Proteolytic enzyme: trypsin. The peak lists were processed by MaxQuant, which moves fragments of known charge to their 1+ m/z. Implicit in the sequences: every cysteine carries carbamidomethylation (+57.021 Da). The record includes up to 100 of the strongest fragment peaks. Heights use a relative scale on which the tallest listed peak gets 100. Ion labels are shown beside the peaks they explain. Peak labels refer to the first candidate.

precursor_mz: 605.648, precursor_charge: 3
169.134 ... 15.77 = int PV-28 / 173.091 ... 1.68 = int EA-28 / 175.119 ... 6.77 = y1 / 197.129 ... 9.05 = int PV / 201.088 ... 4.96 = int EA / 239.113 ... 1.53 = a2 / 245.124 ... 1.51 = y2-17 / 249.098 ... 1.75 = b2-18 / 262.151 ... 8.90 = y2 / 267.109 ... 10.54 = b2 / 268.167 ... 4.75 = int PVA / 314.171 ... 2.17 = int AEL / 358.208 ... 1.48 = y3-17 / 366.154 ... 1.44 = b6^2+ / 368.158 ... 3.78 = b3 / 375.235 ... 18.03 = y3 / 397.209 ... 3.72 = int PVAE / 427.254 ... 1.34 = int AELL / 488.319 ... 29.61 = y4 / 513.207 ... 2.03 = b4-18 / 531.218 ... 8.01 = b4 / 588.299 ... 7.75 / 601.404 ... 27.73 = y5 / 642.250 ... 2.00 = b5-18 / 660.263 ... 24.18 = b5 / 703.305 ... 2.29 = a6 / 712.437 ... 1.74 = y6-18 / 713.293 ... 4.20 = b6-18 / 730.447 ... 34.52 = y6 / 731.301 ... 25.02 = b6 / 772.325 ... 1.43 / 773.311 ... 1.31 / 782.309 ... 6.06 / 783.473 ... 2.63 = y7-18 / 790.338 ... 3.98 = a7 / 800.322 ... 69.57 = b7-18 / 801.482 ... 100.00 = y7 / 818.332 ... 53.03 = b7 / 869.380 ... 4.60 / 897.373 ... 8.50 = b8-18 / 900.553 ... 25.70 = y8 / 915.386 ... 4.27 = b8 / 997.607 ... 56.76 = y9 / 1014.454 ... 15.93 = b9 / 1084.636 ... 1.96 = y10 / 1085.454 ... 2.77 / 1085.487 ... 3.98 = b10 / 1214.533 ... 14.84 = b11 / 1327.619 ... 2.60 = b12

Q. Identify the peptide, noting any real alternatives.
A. HETYEASPVAELLLSR
Estimated confidence: 99%